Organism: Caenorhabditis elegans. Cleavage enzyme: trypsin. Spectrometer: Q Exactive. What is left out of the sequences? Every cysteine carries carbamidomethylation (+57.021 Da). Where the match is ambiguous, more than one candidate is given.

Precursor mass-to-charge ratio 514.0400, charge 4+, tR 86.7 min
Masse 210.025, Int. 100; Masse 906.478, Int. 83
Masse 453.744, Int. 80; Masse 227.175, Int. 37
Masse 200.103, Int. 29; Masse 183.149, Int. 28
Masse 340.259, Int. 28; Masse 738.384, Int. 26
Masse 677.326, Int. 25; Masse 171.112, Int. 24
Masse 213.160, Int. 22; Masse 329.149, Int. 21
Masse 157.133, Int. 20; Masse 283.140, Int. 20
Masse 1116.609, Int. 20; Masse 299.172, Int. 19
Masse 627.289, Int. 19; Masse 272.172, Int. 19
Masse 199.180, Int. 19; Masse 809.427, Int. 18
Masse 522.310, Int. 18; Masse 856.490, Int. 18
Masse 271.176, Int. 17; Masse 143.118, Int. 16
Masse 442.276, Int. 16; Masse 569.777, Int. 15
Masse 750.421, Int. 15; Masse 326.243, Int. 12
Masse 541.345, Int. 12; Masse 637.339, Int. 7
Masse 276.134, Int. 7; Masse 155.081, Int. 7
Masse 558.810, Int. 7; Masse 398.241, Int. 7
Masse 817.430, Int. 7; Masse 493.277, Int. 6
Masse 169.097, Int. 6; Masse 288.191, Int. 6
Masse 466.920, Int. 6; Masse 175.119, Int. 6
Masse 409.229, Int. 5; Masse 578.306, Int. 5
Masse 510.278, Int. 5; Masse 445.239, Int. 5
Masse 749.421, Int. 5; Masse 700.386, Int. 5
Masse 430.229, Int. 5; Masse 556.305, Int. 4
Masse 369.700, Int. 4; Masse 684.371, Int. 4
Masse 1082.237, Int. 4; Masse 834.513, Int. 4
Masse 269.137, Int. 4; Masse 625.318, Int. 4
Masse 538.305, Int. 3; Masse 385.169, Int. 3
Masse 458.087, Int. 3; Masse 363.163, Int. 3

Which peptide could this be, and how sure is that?
GAAVVVASPNAPIPATDLHPR
Posterior probability: 90%
Close rivals: none

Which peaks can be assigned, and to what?
y1 = 175.119, b3 = 200.103, a4 = 271.176, y2 = 272.172, internal-PNA = 283.140, b4 = 299.172, y6++ = 369.700, internal-PATD = 385.169, b5 = 398.241, y3 = 409.229, y8++ = 453.744, y13+++ = 466.920, internal-PNAPI = 493.277, y9++ = 510.278, y4 = 522.310, y10++ = 558.810, y5 = 637.339, y6 = 738.384, y7 = 809.427, y8 = 906.478, y10 = 1116.609

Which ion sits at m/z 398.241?
That's b5 at m/z 398.241, in other words the first 5 residues (GAAVV), charge 1+.

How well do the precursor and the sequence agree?
The theoretical value, m/z 514.0352, yields a relative error of +9.4 ppm.